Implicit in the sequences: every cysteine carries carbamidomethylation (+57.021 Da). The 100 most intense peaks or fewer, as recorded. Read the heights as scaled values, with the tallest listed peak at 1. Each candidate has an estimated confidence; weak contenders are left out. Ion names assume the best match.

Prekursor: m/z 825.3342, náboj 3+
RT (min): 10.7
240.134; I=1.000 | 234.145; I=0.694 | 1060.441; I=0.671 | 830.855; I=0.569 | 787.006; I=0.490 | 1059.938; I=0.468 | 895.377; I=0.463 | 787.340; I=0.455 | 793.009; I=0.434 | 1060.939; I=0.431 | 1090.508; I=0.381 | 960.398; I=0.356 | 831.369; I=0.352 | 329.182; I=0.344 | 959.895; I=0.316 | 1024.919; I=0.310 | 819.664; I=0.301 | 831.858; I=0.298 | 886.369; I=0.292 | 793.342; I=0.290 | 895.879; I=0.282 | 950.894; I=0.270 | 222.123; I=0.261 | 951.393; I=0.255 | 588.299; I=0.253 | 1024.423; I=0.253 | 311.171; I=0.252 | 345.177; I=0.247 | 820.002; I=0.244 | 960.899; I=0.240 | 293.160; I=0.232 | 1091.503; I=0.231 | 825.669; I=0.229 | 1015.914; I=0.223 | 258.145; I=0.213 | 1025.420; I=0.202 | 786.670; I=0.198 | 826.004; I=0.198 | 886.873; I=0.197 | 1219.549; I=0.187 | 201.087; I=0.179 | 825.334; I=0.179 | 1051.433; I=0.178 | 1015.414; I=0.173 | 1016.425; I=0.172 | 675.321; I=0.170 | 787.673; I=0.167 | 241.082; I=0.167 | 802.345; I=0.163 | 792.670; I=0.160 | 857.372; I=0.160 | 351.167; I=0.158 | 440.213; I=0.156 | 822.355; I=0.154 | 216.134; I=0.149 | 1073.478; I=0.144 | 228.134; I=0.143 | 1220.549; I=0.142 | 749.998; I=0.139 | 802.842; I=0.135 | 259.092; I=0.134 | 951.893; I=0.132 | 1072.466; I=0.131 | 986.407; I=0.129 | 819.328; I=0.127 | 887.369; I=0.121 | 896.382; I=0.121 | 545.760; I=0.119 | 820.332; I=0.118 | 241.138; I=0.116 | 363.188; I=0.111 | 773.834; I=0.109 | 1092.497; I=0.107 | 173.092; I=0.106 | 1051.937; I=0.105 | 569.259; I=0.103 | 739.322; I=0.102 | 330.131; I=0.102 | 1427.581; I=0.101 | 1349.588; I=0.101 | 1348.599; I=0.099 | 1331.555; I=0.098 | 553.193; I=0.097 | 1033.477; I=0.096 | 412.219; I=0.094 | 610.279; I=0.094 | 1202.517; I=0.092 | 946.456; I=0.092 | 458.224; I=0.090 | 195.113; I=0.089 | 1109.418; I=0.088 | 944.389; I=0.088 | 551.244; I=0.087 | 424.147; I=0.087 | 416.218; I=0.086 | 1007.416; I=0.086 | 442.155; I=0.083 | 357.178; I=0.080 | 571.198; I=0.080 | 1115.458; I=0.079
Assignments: 234.145 (y2), 363.188 (y3), 588.299 (y5), 675.321 (y6), 416.218 (y7++), 946.456 (y8), 1033.477 (y9), 1090.508 (y10), 545.760 (y10++), 1219.549 (y11), 610.279 (y11++), 1348.599 (y12), 739.322 (y13++), 258.145 (b2), 329.182 (b3), 458.224 (b4), 216.134 (y2-H2O), 345.177 (y3-H2O), 173.092 (y3-H2O++), 1073.478 (y10-NH3), 1202.517 (y11-NH3), 1331.555 (y12-NH3), 773.834 (y14-H3PO4++), 802.345 (y15-H3PO4++), 830.855 (y16-H3PO4++), 895.377 (y17-H3PO4++), 959.895 (y18-H3PO4++), 1024.423 (y19-H3PO4++), 1059.938 (y20-H3PO4++), 240.134 (b2-H2O), 311.171 (b3-H2O), 440.213 (b4-H2O), 569.259 (b5-H2O), 1115.458 (b21-H3PO4++), 792.670 (prec-H3PO4+++), 819.328 (prec-H2O+++), 819.664 (prec-NH3+++), 825.334 (prec+++), 201.087 (int. AE), 241.082 (int. EE-H2O), 259.092 (int. EE), 330.131 (int. AEE), 241.138 (b2-H2O isotope), 793.009 (prec-H3PO4+++ isotope), 793.342 (prec-H3PO4+++ 2nd isotope), 802.842 (y15-H3PO4++ isotope), 820.002 (prec-NH3+++ isotope), 820.332 (prec-NH3+++ 2nd isotope), 825.669 (prec+++ isotope), 826.004 (prec+++ 2nd isotope), 895.879 (y17-H3PO4++ isotope), 896.382 (y17-H3PO4++ 2nd isotope), 960.398 (y18-H3PO4++ isotope), 960.899 (y18-H3PO4++ 2nd isotope), 1024.919 (y19-H3PO4++ isotope), 1025.420 (y19-H3PO4++ 2nd isotope), 1060.441 (y20-H3PO4++ isotope), 1060.939 (y20-H3PO4++ 2nd isotope), 1091.503 (y10 isotope), 1092.497 (y10 2nd isotope), 1220.549 (y11 isotope)
Suggested sequence: EKAEEEGGS(+79.97)EEEGSDRSPQESK
Chance of being right: 99%
Runners-up: none in contention
Modifications: phosphorylation on S9; Error: +1.7 ppm; Bonds covered: 14 of 21; Order not shown by the fragments: E1-K2, E5-S9, P18-Q19, S21-K22

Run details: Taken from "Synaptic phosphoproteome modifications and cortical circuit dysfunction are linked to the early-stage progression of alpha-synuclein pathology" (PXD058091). The biological source of the sample is Mus musculus. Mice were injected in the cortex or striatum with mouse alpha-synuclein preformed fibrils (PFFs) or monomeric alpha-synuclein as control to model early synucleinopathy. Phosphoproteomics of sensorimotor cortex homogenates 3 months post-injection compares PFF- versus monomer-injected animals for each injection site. Protein cleavage by trypsin. The peptide ions were fragmented by HCD; the mass spectrometer was Orbitrap Fusion Lumos.